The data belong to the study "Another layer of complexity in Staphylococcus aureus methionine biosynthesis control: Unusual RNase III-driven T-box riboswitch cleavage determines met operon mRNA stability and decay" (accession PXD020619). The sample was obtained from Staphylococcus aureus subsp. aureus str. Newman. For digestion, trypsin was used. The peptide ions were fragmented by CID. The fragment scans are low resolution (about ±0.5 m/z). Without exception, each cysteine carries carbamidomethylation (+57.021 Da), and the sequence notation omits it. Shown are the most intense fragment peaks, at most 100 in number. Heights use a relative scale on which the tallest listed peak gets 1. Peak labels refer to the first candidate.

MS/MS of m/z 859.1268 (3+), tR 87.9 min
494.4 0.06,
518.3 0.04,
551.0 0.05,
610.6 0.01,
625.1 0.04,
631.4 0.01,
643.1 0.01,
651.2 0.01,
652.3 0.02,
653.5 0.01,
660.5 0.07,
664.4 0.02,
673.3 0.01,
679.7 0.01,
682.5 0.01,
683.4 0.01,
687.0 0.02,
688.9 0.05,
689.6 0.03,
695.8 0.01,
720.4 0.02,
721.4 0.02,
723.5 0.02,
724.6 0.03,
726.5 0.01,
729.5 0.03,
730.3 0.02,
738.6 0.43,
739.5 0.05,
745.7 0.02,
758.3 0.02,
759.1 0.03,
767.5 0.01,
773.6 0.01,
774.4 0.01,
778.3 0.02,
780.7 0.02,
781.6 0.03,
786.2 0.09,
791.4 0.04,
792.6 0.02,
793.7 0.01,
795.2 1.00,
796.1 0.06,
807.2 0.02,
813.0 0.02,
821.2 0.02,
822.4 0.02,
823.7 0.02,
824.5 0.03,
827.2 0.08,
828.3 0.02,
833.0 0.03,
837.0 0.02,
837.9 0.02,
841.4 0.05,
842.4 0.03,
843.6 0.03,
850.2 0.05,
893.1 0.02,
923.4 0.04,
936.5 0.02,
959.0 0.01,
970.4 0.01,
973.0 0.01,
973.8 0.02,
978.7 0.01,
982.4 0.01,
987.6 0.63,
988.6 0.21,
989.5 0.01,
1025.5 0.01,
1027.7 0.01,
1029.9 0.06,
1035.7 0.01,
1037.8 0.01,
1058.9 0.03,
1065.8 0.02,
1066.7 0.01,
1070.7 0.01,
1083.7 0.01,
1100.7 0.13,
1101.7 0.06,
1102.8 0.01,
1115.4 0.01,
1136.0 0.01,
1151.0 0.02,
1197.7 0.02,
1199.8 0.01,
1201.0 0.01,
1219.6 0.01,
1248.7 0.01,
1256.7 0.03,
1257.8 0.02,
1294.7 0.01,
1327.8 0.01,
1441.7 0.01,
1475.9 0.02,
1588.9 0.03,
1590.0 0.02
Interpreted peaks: 494.4 y9++; 518.3 y5; 551.0 y10++; 625.1 b12++; 660.5 b13++; 688.9 b14++; 729.5 b15-H2O++; 738.6 b15++; 786.2 b16-H2O++; 791.4 y7; 792.6 y7 13C; 795.2 b16++; 827.2 y16++; 843.6 b17++; 893.1 b18++; 923.4 b9; 987.6 y9; 988.6 y9 13C; 1100.7 y10; 1101.7 y10 13C; 1256.7 y12; 1257.8 y12 13C; 1475.9 b15; 1588.9 b16; 1590.0 b16 13C
Hits:
1. KIGHTGTLDPEVAGVLPVCIGNATR	0.99
Modified residues: only the fixed ones
Chemical formula: C111H187N33O35S
Monoisotopic mass: 2574.3588 Da
Error: -0.1 ppm
Explained intensity: 69%
Backbone bonds with an ion: 9 of 24
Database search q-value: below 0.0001
Protein: tRNA pseudouridine synthase B (truB, A6QGH0)
Protein's organism: Staphylococcus aureus
Stretches of unproven order: K1-D9, P10-V12, C19-I20, G21-R25